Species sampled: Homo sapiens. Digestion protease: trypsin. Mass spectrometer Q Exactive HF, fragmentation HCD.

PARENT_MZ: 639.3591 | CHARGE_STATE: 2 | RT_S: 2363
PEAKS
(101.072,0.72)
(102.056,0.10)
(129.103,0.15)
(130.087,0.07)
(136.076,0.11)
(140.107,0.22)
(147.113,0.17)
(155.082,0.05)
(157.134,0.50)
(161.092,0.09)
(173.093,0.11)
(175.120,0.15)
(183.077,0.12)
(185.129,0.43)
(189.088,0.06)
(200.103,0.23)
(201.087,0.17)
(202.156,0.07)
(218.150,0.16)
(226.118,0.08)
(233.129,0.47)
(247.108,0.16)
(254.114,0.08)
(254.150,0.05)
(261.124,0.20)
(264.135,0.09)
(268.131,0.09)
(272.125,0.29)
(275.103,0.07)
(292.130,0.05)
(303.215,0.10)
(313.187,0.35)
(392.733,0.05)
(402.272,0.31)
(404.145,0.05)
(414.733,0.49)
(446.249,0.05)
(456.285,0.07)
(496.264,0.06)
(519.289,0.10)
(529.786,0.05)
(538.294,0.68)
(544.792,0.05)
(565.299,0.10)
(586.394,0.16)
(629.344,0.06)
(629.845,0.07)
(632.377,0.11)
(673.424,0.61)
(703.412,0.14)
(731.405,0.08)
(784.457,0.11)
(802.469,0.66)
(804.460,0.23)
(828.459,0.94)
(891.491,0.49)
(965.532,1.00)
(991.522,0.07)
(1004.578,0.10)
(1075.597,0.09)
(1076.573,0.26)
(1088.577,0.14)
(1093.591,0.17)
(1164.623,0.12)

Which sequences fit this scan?
LAQYESK[Propionyl]K[Propionyl]AK
Probability correct: 90%
Runners-up: nothing close

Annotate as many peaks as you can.
immonium Q (101.072), immonium E (102.056), y1-H2O (129.103), y1-NH3 (130.087), immonium Y (136.076), y1 (147.113), a2 (157.134), b2 (185.129), internal AQ (200.103), y2 (218.150), internal QY-CO (264.135), internal QY (292.130), b3 (313.187), y6-H2O^2 (392.733), y3 (402.272), internal SK[Propionyl]K[Propionyl] (456.285), y8-H2O^2 (538.294), y4 (586.394), y5 (673.424), y6-H2O (784.457), y6 (802.469), y7 (965.532), y8-NH3 (1076.573), y8 (1093.591), y9 (1164.623)